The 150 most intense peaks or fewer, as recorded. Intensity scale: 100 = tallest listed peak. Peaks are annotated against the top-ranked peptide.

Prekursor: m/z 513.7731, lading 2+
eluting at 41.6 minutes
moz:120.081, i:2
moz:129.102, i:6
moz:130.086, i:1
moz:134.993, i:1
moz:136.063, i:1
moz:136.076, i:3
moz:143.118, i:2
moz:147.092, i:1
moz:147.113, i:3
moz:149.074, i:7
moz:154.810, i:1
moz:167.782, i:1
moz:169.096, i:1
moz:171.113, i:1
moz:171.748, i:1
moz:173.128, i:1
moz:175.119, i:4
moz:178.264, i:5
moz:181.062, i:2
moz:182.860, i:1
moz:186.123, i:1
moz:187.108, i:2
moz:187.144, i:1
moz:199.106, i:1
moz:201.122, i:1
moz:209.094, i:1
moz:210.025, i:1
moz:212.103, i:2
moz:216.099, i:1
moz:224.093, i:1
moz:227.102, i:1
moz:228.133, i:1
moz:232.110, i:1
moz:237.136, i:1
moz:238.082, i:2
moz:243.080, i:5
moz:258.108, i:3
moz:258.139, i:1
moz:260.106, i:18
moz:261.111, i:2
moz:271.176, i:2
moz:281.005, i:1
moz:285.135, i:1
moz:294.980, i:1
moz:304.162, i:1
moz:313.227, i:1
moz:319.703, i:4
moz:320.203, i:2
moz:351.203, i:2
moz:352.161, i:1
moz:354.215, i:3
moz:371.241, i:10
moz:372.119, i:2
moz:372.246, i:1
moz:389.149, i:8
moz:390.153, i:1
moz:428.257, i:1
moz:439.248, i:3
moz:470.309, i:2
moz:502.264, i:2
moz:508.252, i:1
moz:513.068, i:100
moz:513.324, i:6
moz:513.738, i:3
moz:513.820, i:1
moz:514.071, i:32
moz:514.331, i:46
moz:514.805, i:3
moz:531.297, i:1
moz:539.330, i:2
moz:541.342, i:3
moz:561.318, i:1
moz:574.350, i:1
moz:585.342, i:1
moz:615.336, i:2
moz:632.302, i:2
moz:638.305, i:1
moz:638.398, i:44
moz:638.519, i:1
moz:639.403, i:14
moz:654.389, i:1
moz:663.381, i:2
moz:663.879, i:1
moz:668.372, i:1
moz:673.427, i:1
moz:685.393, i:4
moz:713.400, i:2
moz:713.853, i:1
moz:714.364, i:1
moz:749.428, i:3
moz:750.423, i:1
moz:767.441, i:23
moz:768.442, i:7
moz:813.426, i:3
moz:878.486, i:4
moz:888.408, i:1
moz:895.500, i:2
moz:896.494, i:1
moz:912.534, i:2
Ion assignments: 143.118 -> AV-CO internal, 169.096 -> PA internal, 171.113 -> AV internal, 199.106 -> EP-CO internal, 209.094 -> EP-H2O internal, 227.102 -> EP internal, 232.110 -> a2, 243.080 -> b2-NH3, 258.108 -> QE internal, 260.106 -> b2, 261.111 -> b2 13C, 271.176 -> y5^2, 319.703 -> y6^2, 320.203 -> y6^2 13C, 354.215 -> y3-NH3, 371.241 -> y3, 372.119 -> b3-NH3, 372.246 -> y3 13C, 389.149 -> b3, 390.153 -> b3 13C, 439.248 -> y8-H2O^2, 470.309 -> y4, 541.342 -> y5, 638.398 -> y6, 639.403 -> y6 13C, 749.428 -> y7-H2O, 767.441 -> y7, 768.442 -> y7 13C, 895.500 -> y8
Peptide: MQEPAVPRV
Probability: 99%
Next best: none in contention
Elemental formula: C44H75N13O13S
Error: -1.1 ppm
Explained intensity: 36%
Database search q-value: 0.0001
Species: Mus musculus
Order not fixed by the main ion series: P7-V9

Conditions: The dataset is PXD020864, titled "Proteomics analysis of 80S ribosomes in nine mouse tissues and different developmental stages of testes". Sample species: Mus musculus. The sample: material: kidney; time: adult; extract: 80S ribosome (monosome) proteins. The protease used was trypsin. Fragmentation: HCD; instrument: Orbitrap Fusion Lumos.